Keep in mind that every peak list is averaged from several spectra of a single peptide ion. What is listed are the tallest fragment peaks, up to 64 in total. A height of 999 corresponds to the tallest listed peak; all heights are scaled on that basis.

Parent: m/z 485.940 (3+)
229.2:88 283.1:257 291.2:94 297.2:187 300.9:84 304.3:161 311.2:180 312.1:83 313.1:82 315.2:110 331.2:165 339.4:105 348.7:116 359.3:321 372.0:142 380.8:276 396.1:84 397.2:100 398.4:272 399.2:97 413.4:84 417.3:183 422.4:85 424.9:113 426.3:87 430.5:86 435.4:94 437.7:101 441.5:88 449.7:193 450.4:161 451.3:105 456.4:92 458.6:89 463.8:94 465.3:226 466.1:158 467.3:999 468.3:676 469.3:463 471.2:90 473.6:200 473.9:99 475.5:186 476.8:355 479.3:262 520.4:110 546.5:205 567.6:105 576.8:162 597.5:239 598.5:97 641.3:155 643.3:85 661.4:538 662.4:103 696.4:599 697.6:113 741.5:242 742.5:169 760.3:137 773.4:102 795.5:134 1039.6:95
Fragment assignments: {"b7": 696.4, "y5": 661.4, "y6(2+)": 380.8, "b8(2+)": 398.4, "b6": 597.5, "y4": 546.5, "y3": 417.3, "b11(2+)": 576.8, "y2": 304.3, "y6": 760.3, "b8": 795.5, "b7(2+)": 348.7, "b7 iso1": 697.6, "b10(2+)": 520.4, "y5 iso1": 662.4, "b6 iso1": 598.5, "b10": 1039.6, "y7(2+)": 430.5}
Match: SPLSVIVVDEIER
Match probability: 0.99
Mods: none | Intensity explained: 31% | Cleavages seen: 6 of 12 | Species: Schizosaccharomyces pombe | Order not fixed by the main ion series: S1-I6, E12-R13

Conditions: Origin (species): Schizosaccharomyces pombe. Fragmentation = CID. Fragment tolerance: 0.5 m/z.